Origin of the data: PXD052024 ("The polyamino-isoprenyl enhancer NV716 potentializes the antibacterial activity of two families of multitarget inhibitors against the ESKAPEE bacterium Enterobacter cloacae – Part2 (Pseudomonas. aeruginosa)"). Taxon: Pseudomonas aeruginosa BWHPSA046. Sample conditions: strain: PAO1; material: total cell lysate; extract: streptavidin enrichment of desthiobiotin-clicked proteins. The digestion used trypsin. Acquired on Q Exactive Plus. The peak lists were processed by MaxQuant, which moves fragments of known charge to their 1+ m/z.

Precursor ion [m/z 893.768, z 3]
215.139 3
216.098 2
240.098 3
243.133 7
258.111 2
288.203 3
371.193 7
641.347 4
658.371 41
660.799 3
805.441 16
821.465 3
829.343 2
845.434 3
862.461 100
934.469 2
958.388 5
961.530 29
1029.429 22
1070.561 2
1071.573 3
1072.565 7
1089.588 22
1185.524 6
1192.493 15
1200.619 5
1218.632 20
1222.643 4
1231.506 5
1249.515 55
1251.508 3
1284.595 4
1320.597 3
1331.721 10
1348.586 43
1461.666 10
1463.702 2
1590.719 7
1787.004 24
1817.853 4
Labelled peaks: 288.203 -> y2 +IR; 658.371 -> y5 +PC(+57.02)I; 805.441 -> y6 +F; 862.461 -> y7 +G; 961.530 -> y8 +V; 1089.588 -> y9 +Q; 1218.632 -> y10 +E; 1331.721 -> y11 +L; 829.343 -> b8; 958.388 -> b9 +E; 1029.429 -> b10 +A; 1192.493 -> b11 +Y; 1249.515 -> b12 +G; 1348.586 -> b13 +V; 1461.666 -> b14 +L; 1590.719 -> b15 +E; 1817.853 -> b17 +QV; 641.347 -> y5-NH3; 845.434 -> y7-NH3; 1072.565 -> y9-NH3; 1200.619 -> y10-H2O; 1185.524 -> b12-CH4SO; 1231.506 -> b12-H2O; 1284.595 -> b13-CH4SO; 1320.597 -> a13; 215.139 -> int. LE-CO; 243.133 -> int. LE; 371.193 -> int. LEQ
Interpretation: SGIAHSM(+15.99)EEAYGVLEQVGFPC(+57.02)IIR
Confidence: 0.98
Theoretical neutral mass: 2678.2833 Da
Share of listed intensity explained: 90%
Bond coverage: 13 of 23
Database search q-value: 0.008
Protein: Carbamoyl phosphate synthase large chain (carB, P38100)
Location: 146-169
Organism: Pseudomonas aeruginosa
Residues the ladder does not order: S1-E8, P20-I22, I23-R24